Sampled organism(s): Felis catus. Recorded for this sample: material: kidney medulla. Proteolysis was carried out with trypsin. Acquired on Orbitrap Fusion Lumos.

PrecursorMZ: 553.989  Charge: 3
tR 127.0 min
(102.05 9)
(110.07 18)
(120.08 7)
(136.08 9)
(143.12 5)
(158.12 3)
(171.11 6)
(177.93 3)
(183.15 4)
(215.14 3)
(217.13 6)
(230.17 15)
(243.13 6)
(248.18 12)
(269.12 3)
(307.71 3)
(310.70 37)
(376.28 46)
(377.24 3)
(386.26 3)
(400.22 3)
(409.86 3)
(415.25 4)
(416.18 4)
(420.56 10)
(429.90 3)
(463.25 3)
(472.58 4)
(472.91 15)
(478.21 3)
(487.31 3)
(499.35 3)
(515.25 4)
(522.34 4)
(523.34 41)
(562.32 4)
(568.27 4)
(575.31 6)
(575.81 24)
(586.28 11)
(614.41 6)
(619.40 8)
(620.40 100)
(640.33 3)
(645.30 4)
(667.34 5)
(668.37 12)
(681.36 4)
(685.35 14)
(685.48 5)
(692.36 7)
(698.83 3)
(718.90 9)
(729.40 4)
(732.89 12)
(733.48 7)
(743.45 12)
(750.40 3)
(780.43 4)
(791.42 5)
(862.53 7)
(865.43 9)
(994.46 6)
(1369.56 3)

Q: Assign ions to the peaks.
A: 102.05 imm. E, 120.08 imm. F, 143.12 a2, 171.11 b2, 215.14 int(LE-28), 230.17 intact tag, 243.13 int(LE), 310.70 y3(2+), 376.28 y1, 416.18 int(EGTQ), 523.34 y2, 568.27 b6-18, 586.28 b6, 620.40 y3, 667.34 b7-18, 685.35 b7, 733.48 y4, 780.43 b8-18, 862.53 y5

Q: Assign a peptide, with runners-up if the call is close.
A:
1. VAEGTQVLELPFK(tmt)	0.99